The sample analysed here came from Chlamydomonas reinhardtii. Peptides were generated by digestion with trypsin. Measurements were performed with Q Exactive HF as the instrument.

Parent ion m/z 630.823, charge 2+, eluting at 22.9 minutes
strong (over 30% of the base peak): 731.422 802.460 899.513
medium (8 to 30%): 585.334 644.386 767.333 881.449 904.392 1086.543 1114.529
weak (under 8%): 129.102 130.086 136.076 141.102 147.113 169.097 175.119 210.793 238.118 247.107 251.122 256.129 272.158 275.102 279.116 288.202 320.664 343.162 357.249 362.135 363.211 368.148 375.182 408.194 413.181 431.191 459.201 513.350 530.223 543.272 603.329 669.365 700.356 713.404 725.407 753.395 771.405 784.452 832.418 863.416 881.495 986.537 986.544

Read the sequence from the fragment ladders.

A precursor at m/z 630.823 with charge 2+ means a neutral mass of 1259.631 Da.

Starting from water plus a proton (19.018), the y series reads from the C-terminus:
y1 147.113: +128.095 = K
y3 357.249: +210.136 = a gap, perhaps L/I + P
y4 513.350: +156.101 = R
y5 644.386: +131.036 = M
y6 731.422: +87.036 = S
y7 802.460: +71.038 = A
y8 899.513: +97.053 = P
y9 986.544: +87.031 = S
Going from the last y ion to the whole peptide (MH+): 274.09 = residues not identified by this step

Here is the b series, read from the N-terminus and starting from a proton (1.007):
b(n) 275.102: +274.095 = residues not identified by this step
b(n) 362.135: +87.033 = S
b(n) 530.223: +168.088 = a gap, perhaps A + P
b(n) 904.392: +374.169 = residues not identified by this step
b(n) 1114.529: +210.137 = a gap, perhaps L/I + P
Last b -> MH+ - H2O (whole peptide): 128.10 = K

So far the sequence reads <274.095>SPASMR<210.137>K, with masses in place of the unread parts.

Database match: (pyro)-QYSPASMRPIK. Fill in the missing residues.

Gap 274.095 -> (pyro)-QY (274.095)
Gap 210.137 -> PI (210.137)
Peptide mass: 1259.633 Da (calculated).

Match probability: 99%
Peak assignments: 129.102 (y1-H2O); 130.086 (y1-NH3); 136.076 (immonium Y); 141.102 (PA-CO internal); 147.113 (y1); 169.097 (PA internal); 238.118 (SPA-H2O internal); 247.107 (a2); 256.129 (SPA internal); 275.102 (b2); 343.162 (SPAS internal); 357.249 (y3); 362.135 (b3); 375.182 (SMR internal); 513.350 (y4); 530.223 (b5); 543.272 (PASMR internal); 644.386 (y5); 731.422 (y6); 784.452 (y7-H2O); 802.460 (y7); 881.495 (y8-H2O); 899.513 (y8); 904.392 (b8); 986.544 (y9); 1086.543 (a10); 1114.529 (b10)